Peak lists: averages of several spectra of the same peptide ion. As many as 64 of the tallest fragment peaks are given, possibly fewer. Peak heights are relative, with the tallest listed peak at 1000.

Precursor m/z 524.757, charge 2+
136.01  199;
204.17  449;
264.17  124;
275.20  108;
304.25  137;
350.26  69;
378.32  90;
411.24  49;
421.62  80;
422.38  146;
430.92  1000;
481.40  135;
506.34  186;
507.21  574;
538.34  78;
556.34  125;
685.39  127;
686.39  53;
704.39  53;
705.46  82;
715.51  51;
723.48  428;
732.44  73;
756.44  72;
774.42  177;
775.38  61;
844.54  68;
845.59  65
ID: STHETFAQK
Match probability: 99%
Lower-ranked matches: none in contention
Chemical formula: C45H69N13O16; Monoisotopic mass: 1047.4985 Da; Stretches of unproven order: E4-T5, F6-A7, Q8-K9
Identified fragments:
136.01  199 [?];
204.17  449 [?];
264.17  124 [?];
275.20  108 [y(2)];
304.25  137 [?];
350.26  69 [?];
378.32  90 [?];
411.24  49 [?];
421.62  80 [?];
422.38  146 [?];
430.92  1000 [y(7)²⁺];
481.40  135 [y(8)²⁺];
506.34  186 [?];
507.21  574 [?];
538.34  78 [b(5)-H2O];
556.34  125 [b(5)];
685.39  127 [b(6)-H2O];
686.39  53 [b(6)-H2O iso1];
704.39  53 [?];
705.46  82 [y(6)-H2O];
715.51  51 [?];
723.48  428 [y(6)];
732.44  73 [?];
756.44  72 [b(7)-H2O];
774.42  177 [b(7)];
775.38  61 [b(7) iso1];
844.54  68 [?];
845.59  65 [?]

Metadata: In terms of species, the sample is from Zea mays. Fragmentation type: HCD. Fragment m/z values are accurate only to about 0.5.